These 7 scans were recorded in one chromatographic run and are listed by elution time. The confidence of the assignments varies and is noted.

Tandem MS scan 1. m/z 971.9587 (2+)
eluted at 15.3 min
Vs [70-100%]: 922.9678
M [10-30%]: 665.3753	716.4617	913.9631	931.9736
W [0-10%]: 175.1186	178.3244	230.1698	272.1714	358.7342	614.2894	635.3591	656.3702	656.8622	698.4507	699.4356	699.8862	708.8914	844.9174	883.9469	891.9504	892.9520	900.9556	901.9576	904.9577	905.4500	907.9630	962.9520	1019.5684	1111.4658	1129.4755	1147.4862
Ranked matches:
1. (+42.01)-SSTES(+79.97)PGRTSDK(+229.16)SPR - 75%
2. (+42.01)-S(+79.97)STESPGRTSDK(+229.16)SPR - 5%
The doubt is over which residue is modified.
Annotation, assuming the first: 175.1186 [y1], 230.1698 [intact tag], 272.1714 [y2], 614.2894 [internal-PGRTSD], 656.3702 [y10-H2O^2], 656.8622 [y10-NH3^2], 665.3753 [y10^2], 698.4507 [y4-H2O], 699.4356 [y4-NH3], 699.8862 [y11-H3PO4^2], 716.4617 [y4], 922.9678 [parent-H3PO4^2], 962.9520 [parent-H2O^2], 1019.5684 [y7], 1129.4755 [b11-H3PO4]

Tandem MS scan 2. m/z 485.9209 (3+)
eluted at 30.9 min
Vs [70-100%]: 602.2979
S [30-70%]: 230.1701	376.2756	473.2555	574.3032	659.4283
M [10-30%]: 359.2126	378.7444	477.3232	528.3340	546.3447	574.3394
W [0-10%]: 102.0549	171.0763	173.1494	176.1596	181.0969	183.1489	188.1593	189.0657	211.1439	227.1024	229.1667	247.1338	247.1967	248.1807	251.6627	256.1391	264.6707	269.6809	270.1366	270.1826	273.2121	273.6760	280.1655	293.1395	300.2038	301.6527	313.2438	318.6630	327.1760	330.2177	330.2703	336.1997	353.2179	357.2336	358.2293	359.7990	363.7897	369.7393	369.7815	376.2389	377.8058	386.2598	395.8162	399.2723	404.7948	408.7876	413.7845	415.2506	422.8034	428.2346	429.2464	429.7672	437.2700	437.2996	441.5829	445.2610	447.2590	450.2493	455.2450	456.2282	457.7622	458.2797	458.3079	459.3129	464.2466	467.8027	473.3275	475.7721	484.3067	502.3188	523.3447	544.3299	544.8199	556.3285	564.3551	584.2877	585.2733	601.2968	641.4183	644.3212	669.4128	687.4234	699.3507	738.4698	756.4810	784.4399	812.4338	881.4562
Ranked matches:
1. (+229.16)-ENEPLS(+79.97)TK(+229.16) - 98%
Annotation: 102.0549 [imm. E], 183.1489 [internal-PL-CO], 211.1439 [internal-PL], 227.1024 [internal-EP], 230.1701 [intact tag], 273.6760 [y3-H3PO4^2], 330.2177 [y4-H3PO4^2], 359.2126 [b1], 376.2756 [y1], 378.7444 [y5-H3PO4^2], 445.2610 [a2], 455.2450 [b2-H2O], 456.2282 [b2-NH3], 459.3129 [y2-H2O], 473.2555 [b2], 477.3232 [y2], 546.3447 [y3-H3PO4], 574.3032 [a3], 584.2877 [b3-H2O], 585.2733 [b3-NH3], 602.2979 [b3], 644.3212 [y3], 659.4283 [y4-H3PO4], 699.3507 [b4], 756.4810 [y5-H3PO4], 784.4399 [a5], 812.4338 [b5], 881.4562 [b6-H3PO4]

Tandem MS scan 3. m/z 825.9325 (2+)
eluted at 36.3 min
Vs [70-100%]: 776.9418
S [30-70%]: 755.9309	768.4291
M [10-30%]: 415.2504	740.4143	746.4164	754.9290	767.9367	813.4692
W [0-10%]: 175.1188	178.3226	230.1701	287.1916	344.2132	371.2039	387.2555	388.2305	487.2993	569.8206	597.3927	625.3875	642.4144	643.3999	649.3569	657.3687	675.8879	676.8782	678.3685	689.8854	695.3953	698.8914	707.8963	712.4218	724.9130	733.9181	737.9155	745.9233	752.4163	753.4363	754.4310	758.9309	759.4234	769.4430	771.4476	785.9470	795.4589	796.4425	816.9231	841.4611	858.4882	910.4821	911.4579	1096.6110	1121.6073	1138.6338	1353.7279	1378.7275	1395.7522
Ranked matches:
1. (+229.16)-GGAPLDTS(+79.97)RVNVR - 98%
Annotation: 175.1188 [y1], 230.1701 [intact tag], 287.1916 [b1], 344.2132 [b2], 371.2039 [y3-NH3], 387.2555 [a3], 388.2305 [y3], 415.2504 [b3], 487.2993 [y4], 569.8206 [y10-H3PO4^2], 597.3927 [a5], 625.3875 [b5], 643.3999 [y5], 689.8854 [b12-H3PO4^2], 712.4218 [y6-H3PO4], 740.4143 [b6], 776.9418 [parent-H3PO4^2], 813.4692 [y7-H3PO4], 816.9231 [parent-H2O^2], 841.4611 [b7], 910.4821 [b8-H3PO4], 1138.6338 [y10-H3PO4]

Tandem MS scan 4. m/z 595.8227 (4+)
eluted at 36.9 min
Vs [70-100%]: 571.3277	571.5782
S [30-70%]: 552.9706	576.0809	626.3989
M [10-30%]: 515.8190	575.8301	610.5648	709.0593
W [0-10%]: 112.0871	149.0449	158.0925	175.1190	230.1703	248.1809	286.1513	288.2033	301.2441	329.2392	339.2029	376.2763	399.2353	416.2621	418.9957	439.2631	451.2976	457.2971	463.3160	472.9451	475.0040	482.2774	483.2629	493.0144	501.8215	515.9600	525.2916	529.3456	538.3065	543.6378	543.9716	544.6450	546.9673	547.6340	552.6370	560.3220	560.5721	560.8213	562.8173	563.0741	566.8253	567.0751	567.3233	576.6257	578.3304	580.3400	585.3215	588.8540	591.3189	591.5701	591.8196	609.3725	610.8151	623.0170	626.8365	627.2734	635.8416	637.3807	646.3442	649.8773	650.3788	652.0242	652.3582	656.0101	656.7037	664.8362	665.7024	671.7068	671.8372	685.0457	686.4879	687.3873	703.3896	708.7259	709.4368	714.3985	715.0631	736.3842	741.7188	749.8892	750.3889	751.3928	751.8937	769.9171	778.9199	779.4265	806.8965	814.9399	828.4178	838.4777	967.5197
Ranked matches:
1. (+229.16)-VGASK(+229.16)EEREET(+79.97)PIQLR - 99%
Annotation: 112.0871 [imm. R-NH3], 158.0925 [y1-NH3], 175.1190 [y1], 230.1703 [intact tag], 288.2033 [y2], 301.2441 [a1], 329.2392 [b1], 339.2029 [internal-PIQ], 399.2353 [y3-NH3], 416.2621 [y3], 439.2631 [b8^3], 451.2976 [b5^2], 457.2971 [b3], 482.2774 [b9^3], 515.8190 [b6^2], 525.2916 [b10^3], 529.3456 [y4], 571.3277 [parent-H3PO4^4], 571.5782 [parent-H3PO4^4 isotope], 580.3400 [b7^2], 591.3189 [parent-H2O^4], 591.5701 [parent-NH3^4], 591.8196 [parent-NH3^4 isotope], 609.3725 [y5-NH3], 626.3989 [y5], 626.8365 [y10-H3PO4^2], 649.8773 [b8-NH3^2], 650.3788 [b8-NH3^2 isotope], 709.4368 [y6-H3PO4], 714.3985 [b9-NH3^2], 778.9199 [b10-NH3^2], 838.4777 [y7-H3PO4], 967.5197 [y8-H3PO4]

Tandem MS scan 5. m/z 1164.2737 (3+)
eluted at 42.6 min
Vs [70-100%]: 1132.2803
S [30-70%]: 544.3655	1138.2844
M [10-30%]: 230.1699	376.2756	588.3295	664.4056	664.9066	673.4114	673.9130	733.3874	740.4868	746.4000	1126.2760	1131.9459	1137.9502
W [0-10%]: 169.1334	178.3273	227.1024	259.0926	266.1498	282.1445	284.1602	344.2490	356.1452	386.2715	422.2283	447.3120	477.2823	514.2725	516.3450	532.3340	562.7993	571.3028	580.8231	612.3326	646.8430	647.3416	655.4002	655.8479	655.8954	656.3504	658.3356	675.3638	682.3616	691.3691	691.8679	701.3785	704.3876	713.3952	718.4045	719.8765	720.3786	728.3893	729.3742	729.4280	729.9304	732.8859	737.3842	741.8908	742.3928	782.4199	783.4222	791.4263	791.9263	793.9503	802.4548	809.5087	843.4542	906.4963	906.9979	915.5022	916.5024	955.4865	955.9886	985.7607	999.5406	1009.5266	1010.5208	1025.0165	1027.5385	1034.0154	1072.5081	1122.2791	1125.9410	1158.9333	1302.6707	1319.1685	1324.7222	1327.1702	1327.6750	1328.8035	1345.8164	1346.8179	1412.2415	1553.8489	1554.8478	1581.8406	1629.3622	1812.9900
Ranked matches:
1. (+229.16)-RSDSAPPSPVSATVPEEEPPAPRS(+79.97)PVPAK(+229.16) - 98%
Annotation: 230.1699 [intact tag], 266.1498 [internal-APP], 282.1445 [internal-PPS], 284.1602 [internal-SPV], 356.1452 [internal-PEE], 376.2756 [y1], 386.2715 [b1], 422.2283 [b6^2], 447.3120 [y2], 514.2725 [b8^2], 544.3655 [y3], 562.7993 [b9^2], 571.3028 [b3-NH3], 580.8231 [y8^2], 588.3295 [b3], 612.3326 [b10^2], 646.8430 [b11-H2O^2], 647.3416 [b11-NH3^2], 655.8479 [b11^2], 656.3504 [y10-NH3^2], 658.3356 [b4-NH3], 664.4056 [y11-H3PO4^2], 664.9066 [y11-H3PO4^2 isotope], 675.3638 [b4], 682.3616 [b12-H2O^2], 691.3691 [b12^2], 691.8679 [b12^2 isotope], 704.3876 [y11-H2O^2], 713.3952 [y11^2], 718.4045 [a5], 728.3893 [b5-H2O], 729.3742 [b5-NH3], 732.8859 [b13-H2O^2], 733.3874 [b13-H2O^2 isotope], 740.4868 [y5], 741.8908 [b13^2], 742.3928 [b13^2 isotope], 746.4000 [b5], 782.4199 [b14-H2O^2], 791.4263 [b14^2], 791.9263 [b14^2 isotope], 809.5087 [y6-H3PO4], 843.4542 [b6], 906.4963 [y15-H3PO4^2], 906.9979 [y15-H3PO4^2 isotope], 955.4865 [y15^2], 955.9886 [y15^2 isotope], 999.5406 [a8], 1009.5266 [b8-H2O], 1027.5385 [b8], 1327.1702 [b24-H3PO4^2], 1553.8489 [a14], 1554.8478 [a14 isotope], 1581.8406 [b14]

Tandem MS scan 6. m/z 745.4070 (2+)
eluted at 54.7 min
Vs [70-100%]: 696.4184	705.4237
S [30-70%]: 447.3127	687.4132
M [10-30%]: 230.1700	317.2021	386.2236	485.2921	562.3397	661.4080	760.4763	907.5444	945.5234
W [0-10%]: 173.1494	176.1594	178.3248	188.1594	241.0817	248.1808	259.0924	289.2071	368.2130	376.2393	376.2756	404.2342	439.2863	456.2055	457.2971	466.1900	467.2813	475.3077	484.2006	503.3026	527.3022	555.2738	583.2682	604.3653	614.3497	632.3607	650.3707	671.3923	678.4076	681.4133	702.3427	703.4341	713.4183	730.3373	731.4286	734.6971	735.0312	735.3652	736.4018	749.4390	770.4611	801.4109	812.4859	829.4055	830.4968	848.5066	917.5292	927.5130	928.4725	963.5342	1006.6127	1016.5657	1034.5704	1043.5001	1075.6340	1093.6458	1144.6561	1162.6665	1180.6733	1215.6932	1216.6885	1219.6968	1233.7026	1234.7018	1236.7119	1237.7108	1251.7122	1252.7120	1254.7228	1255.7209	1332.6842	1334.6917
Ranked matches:
1. (+229.16)-SS(+79.97)VFVVDAK(+229.16) - 95%
Annotation: 230.1700 [intact tag], 289.2071 [a1], 317.2021 [b1], 376.2756 [y1], 386.2236 [b2-H3PO4], 447.3127 [y2], 456.2055 [a2], 466.1900 [b2-H2O], 484.2006 [b2], 485.2921 [b3-H3PO4], 555.2738 [a3], 562.3397 [y3], 583.2682 [b3], 632.3607 [b4-H3PO4], 661.4080 [y4], 696.4184 [parent-H3PO4^2], 702.3427 [a4], 730.3373 [b4], 731.4286 [b5-H3PO4], 736.4018 [parent-H2O^2], 760.4763 [y5], 801.4109 [a5], 829.4055 [b5], 830.4968 [b6-H3PO4], 907.5444 [y6], 928.4725 [b6], 945.5234 [b7-H3PO4], 1006.6127 [y7], 1016.5657 [b8-H3PO4], 1043.5001 [b7], 1075.6340 [y8-H3PO4]

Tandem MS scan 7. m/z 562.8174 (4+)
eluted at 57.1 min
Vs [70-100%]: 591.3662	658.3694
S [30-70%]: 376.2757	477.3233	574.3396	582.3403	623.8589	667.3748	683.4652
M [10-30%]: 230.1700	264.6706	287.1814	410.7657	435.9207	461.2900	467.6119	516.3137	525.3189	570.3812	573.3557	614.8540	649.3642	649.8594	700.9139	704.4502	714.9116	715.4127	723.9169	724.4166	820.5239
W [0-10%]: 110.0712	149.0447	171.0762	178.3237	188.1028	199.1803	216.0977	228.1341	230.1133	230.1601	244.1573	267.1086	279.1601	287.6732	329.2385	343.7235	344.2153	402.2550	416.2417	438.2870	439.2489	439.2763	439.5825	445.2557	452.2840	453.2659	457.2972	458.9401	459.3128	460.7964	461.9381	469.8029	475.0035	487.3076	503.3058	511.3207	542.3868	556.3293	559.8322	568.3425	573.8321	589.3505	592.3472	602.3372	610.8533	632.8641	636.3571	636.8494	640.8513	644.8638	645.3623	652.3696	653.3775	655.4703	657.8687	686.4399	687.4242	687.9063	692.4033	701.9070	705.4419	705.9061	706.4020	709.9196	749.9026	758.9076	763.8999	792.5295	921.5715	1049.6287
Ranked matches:
1. (+229.16)-VQLLHTQNTS(+79.97)LINTK(+229.16) - 50%
2. (+229.16)-VQLLHTQNT(+79.97)SLINTK(+229.16) - 50%
The doubt is over which residue is modified.
Annotation, assuming the first: 110.0712 [imm. H], 188.1028 [internal-NT-CO], 216.0977 [internal-NT], 228.1341 [internal-IN], 230.1133 [internal-TQ], 230.1601 [y2-H2O^2], 230.1700 [intact tag], 287.1814 [y3-H2O^2], 287.6732 [y3-NH3^2], 329.2385 [b1], 343.7235 [y4-H2O^2], 344.2153 [y4-NH3^2], 376.2757 [y1], 402.2550 [b5-NH3^2], 410.7657 [b5^2], 452.2840 [b6-H2O^2], 457.2972 [b2], 459.3128 [y2-H2O], 461.2900 [b6^2], 477.3233 [y2], 516.3137 [b7-H2O^2], 525.3189 [b7^2], 542.3868 [a3], 570.3812 [b3], 573.3557 [y3-H2O], 573.8321 [b8-NH3^2], 574.3396 [y3-NH3], 582.3403 [b8^2], 591.3662 [y3], 623.8589 [b9-H2O^2], 632.8641 [b9^2], 655.4703 [a4], 667.3748 [b10-H3PO4^2], 683.4652 [b4], 686.4399 [y4-H2O], 687.4242 [y4-NH3], 704.4502 [y4], 723.9169 [b11-H3PO4^2], 724.4166 [b11-H3PO4^2 isotope], 763.8999 [b11-H2O^2], 792.5295 [a5], 820.5239 [b5], 921.5715 [b6], 1049.6287 [b7]

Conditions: The sample is from Mus musculus. Sample conditions: strain: C57BL/6J; material: quadriceps muscle; extract: TiO2 phosphopeptide enrichment (acetyl-lysine flow-through); sex: male; mixed groups: young, aged, aged + Corylin, pooled reference. Protein digestion was performed with trypsin. Which instrument? Orbitrap Fusion Lumos.